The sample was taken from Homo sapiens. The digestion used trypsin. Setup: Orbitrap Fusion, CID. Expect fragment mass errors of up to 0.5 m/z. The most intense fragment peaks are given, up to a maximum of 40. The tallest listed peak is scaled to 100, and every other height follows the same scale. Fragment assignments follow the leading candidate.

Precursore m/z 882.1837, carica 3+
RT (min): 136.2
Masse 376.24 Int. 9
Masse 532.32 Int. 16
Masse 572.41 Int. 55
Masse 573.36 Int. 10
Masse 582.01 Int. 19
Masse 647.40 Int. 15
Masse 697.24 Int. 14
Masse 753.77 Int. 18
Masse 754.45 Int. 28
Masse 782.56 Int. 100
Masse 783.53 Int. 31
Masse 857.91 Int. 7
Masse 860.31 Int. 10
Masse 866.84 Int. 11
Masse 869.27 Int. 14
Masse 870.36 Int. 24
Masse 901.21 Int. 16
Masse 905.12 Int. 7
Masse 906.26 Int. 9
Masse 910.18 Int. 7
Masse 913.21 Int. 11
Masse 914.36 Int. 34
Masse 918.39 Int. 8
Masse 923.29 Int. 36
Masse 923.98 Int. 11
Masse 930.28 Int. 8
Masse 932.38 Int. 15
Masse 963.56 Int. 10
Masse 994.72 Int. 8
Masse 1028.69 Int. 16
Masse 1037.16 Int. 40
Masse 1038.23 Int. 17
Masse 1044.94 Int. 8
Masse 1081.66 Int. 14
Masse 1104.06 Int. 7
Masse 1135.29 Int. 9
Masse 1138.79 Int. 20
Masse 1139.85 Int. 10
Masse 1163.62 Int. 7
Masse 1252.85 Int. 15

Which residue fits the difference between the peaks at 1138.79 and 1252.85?
gap=114.06; residue=asparagine (N); residue mass=114.04

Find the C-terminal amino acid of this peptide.
K (lysine).

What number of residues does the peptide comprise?
20 residues in total.

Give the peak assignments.
376.24 y1 +K[TMT6plex], 572.41 y3 +PV, 782.56 y5 +PI, 1081.66 y8 +PTT, 1138.79 y9 +G, 1252.85 y10 +N, 860.31 y14^2, 532.32 b7^2, 582.01 b8^2 +V, 647.40 b9^2 +M, 697.24 b10^2 +V, 753.77 b11^2 +N, 932.38 b15^2, 1037.16 b17^2 +PI, 1135.29 b19^2 +PV, 923.29 b15-18^2, 573.36 y3 M+1, 783.53 y5 M+1, 1139.85 y9 M+1

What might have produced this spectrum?
#1 [TMT6plex]-LLHYLGHVMVNGPTTPIPVK[TMT6plex]	0.99

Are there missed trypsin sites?
Missed cleavages: none.

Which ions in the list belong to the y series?
y1, y3, y5, y8, y9, y10 and y14.